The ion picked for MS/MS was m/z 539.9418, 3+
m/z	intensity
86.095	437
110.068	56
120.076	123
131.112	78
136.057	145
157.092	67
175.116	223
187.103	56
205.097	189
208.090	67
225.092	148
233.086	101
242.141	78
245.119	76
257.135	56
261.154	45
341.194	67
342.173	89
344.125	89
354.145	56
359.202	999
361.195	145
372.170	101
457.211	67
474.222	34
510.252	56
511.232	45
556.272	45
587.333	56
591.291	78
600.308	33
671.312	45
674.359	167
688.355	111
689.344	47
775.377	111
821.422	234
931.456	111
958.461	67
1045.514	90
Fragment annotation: y1 +R 175.116; y3 +PS 359.202; y5 +ID 587.333; y6 +S 674.359; y7 +F 821.422; y8 +H 958.461; y9 +S 1045.514; b2 +LQ 242.141; b4 +TM 474.222; y2-NH3 245.119; y3-H2O 341.194; y3-NH3 342.173; b4-NH3 457.211; b5-NH3 556.272; int VS 187.103; int SHF 372.170; immonium L/I 86.095; immonium H 110.068
Possible identities:
  LQTMVSHFSIDPSR [confident, 99%]
Mass error: +3.4 ppm; Explained intensity: 60%; Measured neutral mass: 1616.804 Da; Order not fixed by the main ion series: L1-Q2, T3-M4, I10-D11, P12-S13

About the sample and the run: For digestion, trypsin was used.